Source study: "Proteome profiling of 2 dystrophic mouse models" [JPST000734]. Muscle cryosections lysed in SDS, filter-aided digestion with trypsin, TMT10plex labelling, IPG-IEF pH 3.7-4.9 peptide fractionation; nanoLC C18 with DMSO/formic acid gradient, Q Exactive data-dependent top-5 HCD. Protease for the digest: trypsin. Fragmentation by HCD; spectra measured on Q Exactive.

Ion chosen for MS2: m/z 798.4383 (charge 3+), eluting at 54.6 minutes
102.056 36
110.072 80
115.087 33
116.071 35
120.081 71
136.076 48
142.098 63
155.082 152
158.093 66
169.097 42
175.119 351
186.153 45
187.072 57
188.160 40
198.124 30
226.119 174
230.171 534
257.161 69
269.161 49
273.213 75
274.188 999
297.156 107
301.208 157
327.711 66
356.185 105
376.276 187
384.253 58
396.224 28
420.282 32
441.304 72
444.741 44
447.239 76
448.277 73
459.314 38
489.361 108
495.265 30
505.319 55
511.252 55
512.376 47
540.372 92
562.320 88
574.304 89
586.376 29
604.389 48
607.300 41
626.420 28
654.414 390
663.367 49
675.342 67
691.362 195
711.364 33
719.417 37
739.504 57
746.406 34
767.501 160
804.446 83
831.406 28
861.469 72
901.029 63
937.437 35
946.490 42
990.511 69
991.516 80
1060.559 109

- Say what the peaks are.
  175.119 -> y1 +R, 274.188 -> y2 +V, 301.208 -> b1 +[TMT6plex]-A, 448.277 -> b2 +F, 562.320 -> b3 +N, 691.362 -> b4 +E, 804.446 -> b5 +L, 861.469 -> b6 +G, 990.511 -> b7 +E, 1060.559 -> b15^2+, 158.093 -> y1-NH3, 257.161 -> y2-NH3, 273.213 -> a1, 420.282 -> a2, 663.367 -> a4, 586.376 -> internal-K[TMT6plex]LD, 746.406 -> internal-C[Carbamidomethyl]K[TMT6plex]LD, 102.056 -> immonium E, 120.081 -> immonium F, 230.171 -> intact tag, 991.516 -> b7 iso1

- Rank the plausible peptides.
  [TMT6plex]-AFNELGEALAEC[Carbamidomethyl]K[TMT6plex]LDVR - 99%

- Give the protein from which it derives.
  Myosin-binding protein C, fast-type (Mybpc2, Q5XKE0), residues 1117 to 1133.